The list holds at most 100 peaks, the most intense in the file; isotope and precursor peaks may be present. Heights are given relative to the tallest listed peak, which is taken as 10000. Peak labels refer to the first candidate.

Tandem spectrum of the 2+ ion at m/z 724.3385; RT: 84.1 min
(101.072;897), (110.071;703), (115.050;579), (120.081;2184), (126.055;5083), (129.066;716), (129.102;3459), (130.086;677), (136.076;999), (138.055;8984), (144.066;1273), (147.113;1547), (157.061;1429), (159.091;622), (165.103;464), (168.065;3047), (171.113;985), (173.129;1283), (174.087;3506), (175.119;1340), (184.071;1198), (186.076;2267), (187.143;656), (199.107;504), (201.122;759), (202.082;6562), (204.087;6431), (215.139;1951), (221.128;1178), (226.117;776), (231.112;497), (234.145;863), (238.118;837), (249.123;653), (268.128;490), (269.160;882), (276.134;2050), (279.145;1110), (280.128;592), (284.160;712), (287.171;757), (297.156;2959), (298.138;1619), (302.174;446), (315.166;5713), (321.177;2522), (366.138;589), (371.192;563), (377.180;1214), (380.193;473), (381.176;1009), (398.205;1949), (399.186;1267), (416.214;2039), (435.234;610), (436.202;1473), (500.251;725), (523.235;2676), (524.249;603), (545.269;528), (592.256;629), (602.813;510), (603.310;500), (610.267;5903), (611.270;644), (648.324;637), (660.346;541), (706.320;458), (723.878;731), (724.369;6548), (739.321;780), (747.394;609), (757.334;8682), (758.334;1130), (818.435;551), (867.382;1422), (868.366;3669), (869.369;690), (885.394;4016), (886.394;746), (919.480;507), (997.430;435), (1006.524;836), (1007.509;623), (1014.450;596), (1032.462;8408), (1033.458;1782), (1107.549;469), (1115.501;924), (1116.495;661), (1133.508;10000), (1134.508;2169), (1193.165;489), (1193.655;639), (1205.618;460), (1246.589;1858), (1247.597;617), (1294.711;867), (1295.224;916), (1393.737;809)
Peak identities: y1 +K at 147.113, y2 +S at 234.145, y3 +S at 321.177, y4 +D at 436.202, y5 +S at 523.235, y6 +S at 610.267, y7 +F at 757.334, y8 +Q at 885.394, y9 +F at 1032.462, y10 +T at 1133.508, y11 +L at 1246.589, b2 +NS at 202.082, b3 +L at 315.166, b4 +T at 416.214, y1-H2O at 129.102, y1-NH3 at 130.086, y6-H2O at 592.256, y7-H2O at 739.321, y8-H2O at 867.382, y8-NH3 at 868.366, y9-H2O at 1014.450, y10-H2O at 1115.501, b2-H2O at 184.071, b3-H2O at 297.156, b3-NH3 at 298.138, b4-H2O at 398.205, b4-NH3 at 399.186, b5-H2O at 545.269, a2 at 174.087, a3 at 287.171, internal SL-CO at 173.129, internal LT-CO at 187.143, internal SL at 201.122, internal LT at 215.139, internal TF-CO at 221.128, internal TF-H2O at 231.112, internal TF at 249.123, internal FQ at 276.134, internal TFQ at 377.180, internal TFQF at 524.249, Q immonium at 101.072, F immonium at 120.081, y6 isotope at 611.270, y7 isotope at 758.334, y8-NH3 isotope at 869.369, y8 isotope at 886.394, y9 isotope at 1033.458, y10-H2O isotope at 1116.495, y10 isotope at 1134.508, y11 isotope at 1247.597
Putative peptide: NSLTFQFSSDSSK, high
PTMs: none
Formula: C62H94N16O24
Theoretical neutral mass: 1446.6627 Da
Error: -0.2 ppm
Intensity explained: 64%
Protein: Cubilin (Cubn, Q9JLB4)
Protein's organism: Mus musculus
Neutral mass: 1446.662 Da

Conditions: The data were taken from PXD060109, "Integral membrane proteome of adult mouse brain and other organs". The sample was obtained from Mus musculus. Sample conditions: genotype: wild type; material: kidney; extract: integral membrane fraction (carbonate-extracted); time: adult. Peptides were generated by digestion with trypsin.